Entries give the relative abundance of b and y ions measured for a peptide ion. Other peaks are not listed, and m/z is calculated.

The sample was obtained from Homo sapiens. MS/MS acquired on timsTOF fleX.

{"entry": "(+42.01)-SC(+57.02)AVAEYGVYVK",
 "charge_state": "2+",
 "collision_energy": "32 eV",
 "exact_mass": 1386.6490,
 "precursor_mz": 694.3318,
 "ions": {"361.118": [67, "b3"], "409.245": [42, "y3"], "460.186": [31, "b4"], "508.313": [41, "y4"], "531.223": [26, "b5"], "565.334": [65, "y5"], "728.398": [49, "y6"], "857.440": [52, "y7"], "928.477": [100, "y8"], "979.419": [7, "b9"], "1027.546": [21, "y9"], "1098.583": [40, "y10"], "1241.551": [6, "b11"]}}

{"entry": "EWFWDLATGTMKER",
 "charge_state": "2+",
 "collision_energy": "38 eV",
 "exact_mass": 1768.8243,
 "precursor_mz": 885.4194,
 "ions": {"316.129": [30, "b2"], "432.257": [14, "y3"], "463.198": [40, "b3"], "649.277": [50, "b4"], "721.366": [38, "y6"], "764.304": [34, "b5"], "822.414": [36, "y7"], "877.388": [26, "b6"], "893.451": [100, "y8"], "948.425": [19, "b7"], "1006.535": [42, "y9"], "1049.473": [18, "b8"], "1121.562": [18, "y10"], "1207.542": [32, "b10"], "1307.641": [28, "y11"]}}

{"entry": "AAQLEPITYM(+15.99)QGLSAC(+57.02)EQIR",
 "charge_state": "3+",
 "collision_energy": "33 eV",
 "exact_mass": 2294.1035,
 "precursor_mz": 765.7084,
 "ions": {"271.140": [60, "b3"], "288.203": [64, "y2"], "384.224": [100, "b4"], "513.267": [64, "b5"], "545.304": [51, "y4"], "705.335": [71, "y5"], "723.404": [56, "b7"], "736.337": [57, "y12 2+"], "776.372": [55, "y6"], "786.861": [58, "y13 2+"], "824.451": [24, "b8"], "843.403": [88, "y14 2+"], "863.404": [77, "y7"], "891.929": [95, "y15 2+"], "976.488": [88, "y8"], "987.515": [62, "b9"], "1012.993": [25, "y17 2+"], "1033.510": [35, "y9"], "1134.550": [74, "b10"], "1161.568": [23, "y10"], "1432.714": [46, "b13"]}}

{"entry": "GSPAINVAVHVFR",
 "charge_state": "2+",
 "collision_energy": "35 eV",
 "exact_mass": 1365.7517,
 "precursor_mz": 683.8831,
 "ions": {"313.151": [31, "b4"], "322.187": [8, "y2"], "421.256": [10, "y3"], "426.235": [47, "b5"], "540.278": [11, "b6"], "558.315": [32, "y4"], "639.346": [23, "b7"], "657.383": [37, "y5"], "710.383": [23, "b8"], "728.420": [100, "y6"], "809.452": [15, "b9"], "827.489": [33, "y7"], "941.532": [97, "y8"], "946.510": [10, "b10"], "1045.579": [12, "b11"], "1054.616": [30, "y9"], "1125.653": [18, "y10"], "1192.647": [11, "b12"], "1222.705": [8, "y11"]}}

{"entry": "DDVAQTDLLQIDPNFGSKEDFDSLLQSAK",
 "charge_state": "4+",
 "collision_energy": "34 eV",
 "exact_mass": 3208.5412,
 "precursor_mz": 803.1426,
 "ions": {"330.130": [66, "b3"], "401.167": [57, "b4"], "433.241": [47, "y4"], "529.225": [63, "b5"], "546.325": [31, "y5"], "562.285": [56, "y10 2+"], "630.273": [80, "b6"], "659.409": [46, "y6"], "690.854": [20, "y12 2+"], "734.370": [40, "y13 2+"], "745.300": [100, "b7"], "746.441": [71, "y7"], "762.881": [65, "y14 2+"], "836.415": [7, "y15 2+"], "858.384": [39, "b8"], "861.468": [24, "y8"], "893.436": [80, "y16 2+"], "941.963": [80, "y17 2+"], "971.468": [99, "b9"], "999.476": [67, "y18 2+"], "1056.018": [69, "y19 2+"], "1099.527": [33, "b10"], "1120.047": [82, "y20 2+"], "1123.563": [26, "y10"], "1176.589": [40, "y21 2+"], "1212.611": [7, "b11"], "1233.132": [48, "y22 2+"], "1252.606": [16, "y11"], "1290.645": [30, "y23 2+"], "1327.638": [28, "b12"], "1341.169": [52, "y24 2+"]}}

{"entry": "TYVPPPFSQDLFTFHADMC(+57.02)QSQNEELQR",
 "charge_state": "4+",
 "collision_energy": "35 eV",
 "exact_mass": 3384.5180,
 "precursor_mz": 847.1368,
 "ions": {"265.118": [48, "b2"], "303.178": [100, "y2"], "364.187": [63, "b3"], "394.698": [71, "y6 2+"], "416.262": [49, "y3"], "461.239": [51, "b4"], "502.244": [55, "y8 2+"], "545.304": [56, "y4"], "558.292": [49, "b5"], "566.273": [77, "y9 2+"], "674.347": [39, "y5"], "769.322": [45, "y12 2+"], "788.390": [70, "y6"], "802.413": [48, "b7"], "889.445": [38, "b8"], "916.448": [37, "y7"], "946.904": [54, "y15 2+"], "982.465": [68, "b17 2+"], "997.428": [77, "y16 2+"], "1003.480": [53, "y8"], "1047.985": [16, "b18 2+"], "1127.504": [27, "y18 2+"], "1128.000": [51, "b19 2+"], "1131.539": [40, "y9"], "1132.531": [30, "b10"], "1185.018": [35, "y19 2+"], "1192.030": [69, "b20 2+"], "1537.637": [7, "y12"]}}

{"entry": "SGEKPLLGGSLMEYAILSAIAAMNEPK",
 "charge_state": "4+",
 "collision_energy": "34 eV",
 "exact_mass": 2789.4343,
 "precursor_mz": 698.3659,
 "ions": {"345.168": [51, "y6 2+"], "391.724": [55, "b8 2+"], "402.198": [45, "b4"], "437.229": [45, "y8 2+"], "463.751": [70, "b10 2+"], "487.251": [57, "y4"], "516.263": [21, "y10 2+"], "520.293": [22, "b11 2+"], "572.805": [53, "y11 2+"], "585.813": [79, "b12 2+"], "612.335": [36, "b6"], "618.292": [48, "y5"], "629.347": [29, "y12 2+"], "650.334": [56, "b13 2+"], "664.866": [48, "y13 2+"], "689.329": [92, "y6"], "725.419": [100, "b7"], "731.866": [69, "b14 2+"], "760.366": [37, "y7"], "767.385": [39, "b15 2+"], "782.441": [22, "b8"], "823.927": [47, "b16 2+"], "839.462": [29, "b9"], "873.450": [80, "y8"], "880.469": [7, "b17 2+"], "926.494": [43, "b10"], "944.487": [45, "y9"], "1031.519": [36, "y10"], "1033.518": [35, "y20 2+"], "1039.578": [29, "b11"], "1144.603": [67, "y11"], "1299.661": [30, "b13"], "1328.724": [36, "y13"]}}

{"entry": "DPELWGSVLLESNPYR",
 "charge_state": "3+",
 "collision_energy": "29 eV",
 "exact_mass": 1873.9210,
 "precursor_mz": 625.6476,
 "ions": {"435.235": [58, "y3"], "439.722": [100, "y7 2+"], "455.214": [45, "b4"], "549.278": [41, "y4"], "636.310": [65, "y5"], "765.353": [68, "y6"], "785.346": [46, "b7"], "878.437": [44, "y7"], "884.415": [32, "b8"], "997.499": [31, "b9"], "1090.589": [40, "y9"]}}

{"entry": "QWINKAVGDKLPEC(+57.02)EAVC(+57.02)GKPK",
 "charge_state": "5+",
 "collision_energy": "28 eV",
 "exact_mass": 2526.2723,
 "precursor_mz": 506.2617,
 "ions": {"244.166": [21, "y2"], "295.160": [43, "y5 2+"], "372.261": [28, "y3"], "380.213": [37, "y7 2+"], "429.282": [29, "y4"], "506.764": [36, "b9 2+"], "542.272": [21, "b4"], "570.812": [14, "b10 2+"], "589.271": [63, "y10 2+"], "589.313": [100, "y5"], "637.797": [93, "y11 2+"], "670.367": [14, "b5"], "688.381": [32, "y6"], "740.401": [20, "b13 2+"], "741.404": [4, "b6"], "759.418": [26, "y7"], "820.417": [4, "b14 2+"], "844.411": [37, "y15 2+"], "888.461": [19, "y8"], "897.494": [26, "b8"], "1048.491": [20, "y9"], "1177.534": [26, "y10"], "1274.587": [21, "y11"]}}

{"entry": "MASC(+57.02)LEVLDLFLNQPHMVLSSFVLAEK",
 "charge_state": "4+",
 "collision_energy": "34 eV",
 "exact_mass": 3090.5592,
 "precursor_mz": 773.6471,
 "ions": {"290.117": [39, "b3"], "450.148": [35, "b4"], "460.277": [16, "y4"], "563.232": [6, "b5"], "680.868": [40, "y12 2+"], "692.274": [43, "b6"], "706.413": [28, "y6"], "729.395": [63, "y13 2+"], "791.343": [57, "b7"], "793.424": [38, "y14 2+"], "793.445": [35, "y7"], "850.445": [46, "y15 2+"], "880.477": [16, "y8"], "904.427": [23, "b8"], "906.987": [43, "y16 2+"], "980.522": [53, "y17 2+"], "993.562": [41, "y9"], "1019.454": [100, "b9"], "1037.064": [46, "y18 2+"], "1050.010": [24, "b18 2+"], "1092.630": [31, "y10"], "1094.577": [58, "y19 2+"], "1106.552": [20, "b19 2+"], "1132.538": [29, "b10"], "1151.119": [73, "y20 2+"], "1200.653": [67, "y21 2+"], "1321.717": [29, "y23 2+"], "1457.782": [27, "y13"]}}

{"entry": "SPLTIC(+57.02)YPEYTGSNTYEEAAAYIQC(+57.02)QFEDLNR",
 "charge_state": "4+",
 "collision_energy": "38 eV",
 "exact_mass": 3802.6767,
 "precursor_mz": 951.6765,
 "ions": {"289.162": [65, "y2"], "512.308": [77, "b5"], "517.273": [28, "y4"], "541.240": [82, "y8 2+"], "605.269": [60, "y9 2+"], "646.315": [59, "y5"], "661.812": [69, "y10 2+"], "672.339": [41, "b6"], "793.384": [51, "y6"], "835.402": [62, "b7"], "914.420": [52, "y15 2+"], "921.442": [100, "y7"], "1060.473": [48, "y17 2+"], "1061.497": [45, "b9"], "1081.473": [62, "y8"], "1110.997": [37, "y18 2+"], "1209.532": [31, "y9"], "1211.534": [10, "y20 2+"], "1224.561": [10, "b10"], "1240.045": [18, "y21 2+"], "1290.569": [47, "y22 2+"], "1325.608": [29, "b11"], "1436.622": [56, "y24 2+"], "1469.662": [18, "b13"], "1485.679": [32, "y11"], "1627.753": [38, "y13"]}}

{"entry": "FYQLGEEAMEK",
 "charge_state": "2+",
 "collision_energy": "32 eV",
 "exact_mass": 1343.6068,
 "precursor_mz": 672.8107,
 "ions": {"311.139": [55, "b2"], "407.196": [48, "y3"], "439.198": [64, "b3"], "478.233": [70, "y4"], "552.282": [76, "b4"], "607.276": [31, "y5"], "609.303": [50, "b5"], "736.318": [57, "y6"], "793.340": [100, "y7"], "906.424": [85, "y8"], "1034.482": [67, "y9"]}}